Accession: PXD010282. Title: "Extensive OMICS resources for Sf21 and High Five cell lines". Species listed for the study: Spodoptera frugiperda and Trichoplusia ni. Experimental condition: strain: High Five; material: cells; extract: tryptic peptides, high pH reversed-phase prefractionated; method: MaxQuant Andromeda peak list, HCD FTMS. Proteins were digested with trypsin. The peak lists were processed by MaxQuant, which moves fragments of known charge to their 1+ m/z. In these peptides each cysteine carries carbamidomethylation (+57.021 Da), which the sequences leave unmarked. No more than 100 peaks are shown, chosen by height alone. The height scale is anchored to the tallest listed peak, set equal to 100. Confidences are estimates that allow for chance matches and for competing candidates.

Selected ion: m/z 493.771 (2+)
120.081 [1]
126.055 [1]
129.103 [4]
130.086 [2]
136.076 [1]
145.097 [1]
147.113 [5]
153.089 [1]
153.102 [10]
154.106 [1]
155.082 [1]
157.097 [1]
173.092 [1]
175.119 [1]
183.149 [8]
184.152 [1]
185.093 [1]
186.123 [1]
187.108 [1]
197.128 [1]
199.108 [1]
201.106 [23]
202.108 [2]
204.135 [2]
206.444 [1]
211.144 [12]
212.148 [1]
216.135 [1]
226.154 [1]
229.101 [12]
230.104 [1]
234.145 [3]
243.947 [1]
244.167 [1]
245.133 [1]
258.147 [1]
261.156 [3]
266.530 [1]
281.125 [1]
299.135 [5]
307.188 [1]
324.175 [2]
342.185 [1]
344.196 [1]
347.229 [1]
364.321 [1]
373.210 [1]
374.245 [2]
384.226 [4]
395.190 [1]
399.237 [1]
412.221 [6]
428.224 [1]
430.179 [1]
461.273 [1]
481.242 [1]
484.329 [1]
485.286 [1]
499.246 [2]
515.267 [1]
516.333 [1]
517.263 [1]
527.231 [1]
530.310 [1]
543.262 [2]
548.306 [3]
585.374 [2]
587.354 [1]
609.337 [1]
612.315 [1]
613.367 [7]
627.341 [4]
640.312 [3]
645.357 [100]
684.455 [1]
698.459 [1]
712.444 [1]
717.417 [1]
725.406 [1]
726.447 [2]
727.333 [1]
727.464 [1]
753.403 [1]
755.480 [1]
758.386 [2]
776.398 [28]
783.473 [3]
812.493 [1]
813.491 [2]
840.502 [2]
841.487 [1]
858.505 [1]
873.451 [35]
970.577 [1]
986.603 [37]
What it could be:
#1 LPMPSNISK - confident
Modifications: none; Formula: C43H75N11O13S; Calculated monoisotopic mass: 985.5267 Da; Share of listed intensity explained: 71%; Cleavages seen: 8 of 8; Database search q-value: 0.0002; Precursor neutral mass: 985.527 Da; Order taken from the database: none
Explained peaks: {"129.103": "y1-18", "130.086": "y1-17", "147.113": "y1", "157.097": "PS-28 internal", "183.149": "a2", "184.152": "a2 isotope", "185.093": "PS internal", "201.106": "PM-28 internal", "202.108": "PM-28 internal isotope", "211.144": "b2", "212.148": "b2 isotope", "216.135": "y2-18", "229.101": "PM internal", "230.104": "PM internal isotope", "234.145": "y2", "281.125": "PSN-18 internal", "299.135": "PSN internal", "324.175": "b3-18", "342.185": "b3", "347.229": "y3", "412.221": "PSNI internal", "428.224": "y8-18^2", "430.179": "MPSN internal", "461.273": "y4", "527.231": "PMPSN internal", "548.306": "y5", "612.315": "a6", "627.341": "y6-18", "640.312": "b6", "645.357": "y6", "725.406": "a7", "753.403": "b7", "758.386": "y7-18", "776.398": "y7", "873.451": "y8"}